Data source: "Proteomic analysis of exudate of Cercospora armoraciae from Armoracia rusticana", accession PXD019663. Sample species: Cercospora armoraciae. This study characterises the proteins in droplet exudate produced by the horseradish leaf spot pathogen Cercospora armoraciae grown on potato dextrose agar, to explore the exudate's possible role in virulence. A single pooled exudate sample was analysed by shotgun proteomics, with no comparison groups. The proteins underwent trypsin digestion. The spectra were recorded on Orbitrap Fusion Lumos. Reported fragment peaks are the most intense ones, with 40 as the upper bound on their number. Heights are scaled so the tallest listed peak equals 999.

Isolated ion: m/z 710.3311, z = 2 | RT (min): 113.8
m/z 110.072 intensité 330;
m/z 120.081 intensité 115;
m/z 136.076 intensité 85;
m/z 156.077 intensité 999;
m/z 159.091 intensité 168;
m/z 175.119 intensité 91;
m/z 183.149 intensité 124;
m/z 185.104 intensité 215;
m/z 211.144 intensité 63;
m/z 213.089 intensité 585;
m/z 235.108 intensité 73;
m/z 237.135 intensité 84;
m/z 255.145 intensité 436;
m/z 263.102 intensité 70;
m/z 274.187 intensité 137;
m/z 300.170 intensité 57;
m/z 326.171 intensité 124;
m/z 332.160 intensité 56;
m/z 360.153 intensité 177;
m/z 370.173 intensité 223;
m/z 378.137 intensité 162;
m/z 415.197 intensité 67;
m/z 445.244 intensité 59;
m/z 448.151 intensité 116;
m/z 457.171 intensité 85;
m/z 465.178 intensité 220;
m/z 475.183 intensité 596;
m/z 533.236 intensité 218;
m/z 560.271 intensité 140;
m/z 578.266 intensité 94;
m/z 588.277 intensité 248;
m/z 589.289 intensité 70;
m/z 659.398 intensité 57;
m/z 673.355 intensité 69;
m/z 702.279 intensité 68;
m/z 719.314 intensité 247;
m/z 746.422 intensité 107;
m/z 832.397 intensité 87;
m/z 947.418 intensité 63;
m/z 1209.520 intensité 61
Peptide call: LPDFDIWYDVH, very strong
Molecular formula: C69H90N14O19
Calculated mass: 1418.6507 Da
Share of listed intensity explained: 75%
Neutral mass: 1418.648 Da
Termini: one end was not made by the enzyme
Peaks accounted for:
- 110.07: immonium H
- 120.08: immonium F
- 136.08: immonium Y
- 156.08: y1
- 159.09: immonium W
- 183.15: a2
- 211.14: b2
- 213.09: PD internal
- 235.11: DF-CO internal
- 237.14: y2-H2O
- 255.15: y2
- 263.10: DF internal
- 300.17: IW internal
- 326.17: b3
- 360.15: PDF internal
- 370.17: y3
- 415.20: DIW internal
- 465.18: WYD internal
- 475.18: PDFD internal
- 533.24: y4
- 719.31: y5
- 832.40: y6
- 947.42: y7
- 1209.52: y9